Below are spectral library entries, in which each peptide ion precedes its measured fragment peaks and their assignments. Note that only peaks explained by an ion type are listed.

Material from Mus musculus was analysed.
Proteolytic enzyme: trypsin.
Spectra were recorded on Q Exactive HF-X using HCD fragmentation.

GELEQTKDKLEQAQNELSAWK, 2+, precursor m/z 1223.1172
187.071 7 b(2)
243.134 10 internal-EL
258.109 5 internal-EQ
300.155 13 b(3)
333.192 42 y(2)
371.194 11 internal-LEQ
401.202 5 a(4)
404.230 22 y(3)
429.196 15 b(4)
491.261 53 y(4)
557.259 7 b(5)
604.346 31 y(5)
658.306 14 b(6)
733.391 12 y(6)
786.396 9 b(7)
847.428 18 y(7)
883.409 10 b(8)-H2O
901.427 44 b(8)
944.979 9 y(16)++
975.494 20 y(8)
1029.523 27 b(9)
1046.526 29 y(9)
1048.514 16 b(19)-NH3++
1057.025 16 b(19)++
1130.086 19 y(19)++
1142.597 26 b(10)
1174.580 27 y(10)
1214.612 100 prec-NH3++
1303.631 32 y(11)
1381.670 5 b(12)-H2O
1382.677 6 b(12)-NH3
1399.701 22 b(12)
1416.716 29 y(12)
1470.759 18 b(13)
1544.809 36 y(13)
1598.808 12 b(14)
1642.783 6 y(14)-NH3
1659.825 28 y(14)
1712.824 8 b(15)
1787.904 13 y(15)
1888.943 9 y(16)
1926.973 5 a(17)
1954.963 19 b(17)
2041.965 9 b(18)
2113.047 10 b(19)
Probability: 99%